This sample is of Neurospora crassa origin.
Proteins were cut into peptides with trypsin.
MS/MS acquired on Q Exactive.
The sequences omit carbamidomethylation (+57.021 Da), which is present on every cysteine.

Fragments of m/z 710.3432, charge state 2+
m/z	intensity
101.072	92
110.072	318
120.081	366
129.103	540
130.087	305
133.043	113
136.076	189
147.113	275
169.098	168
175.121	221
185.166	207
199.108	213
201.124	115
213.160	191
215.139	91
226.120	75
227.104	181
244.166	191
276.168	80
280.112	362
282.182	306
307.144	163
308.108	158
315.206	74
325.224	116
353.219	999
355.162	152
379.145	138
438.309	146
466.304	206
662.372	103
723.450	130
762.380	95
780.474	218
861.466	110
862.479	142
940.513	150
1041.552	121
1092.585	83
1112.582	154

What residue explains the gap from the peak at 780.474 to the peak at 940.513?
The gap is 160.039, which matches cysteine (C) with carbamidomethylation, residue mass 160.031.

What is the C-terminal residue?
Arginine, R.

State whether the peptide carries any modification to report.
No.

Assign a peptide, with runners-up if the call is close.
CFATCGPPAGLIR
Probability correct: 99%
Other candidates: none

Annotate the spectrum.
imm(F) at 120.081 | a1 at 133.043 | y1 at 175.121 | PAG internal at 226.120 | a2 at 280.112 | b2 at 308.108 | b3 at 379.145 | y7 at 723.450 | y8 at 780.474 | y9 at 940.513 | y10 at 1041.552 | y11 at 1112.582

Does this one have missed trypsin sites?
It has none.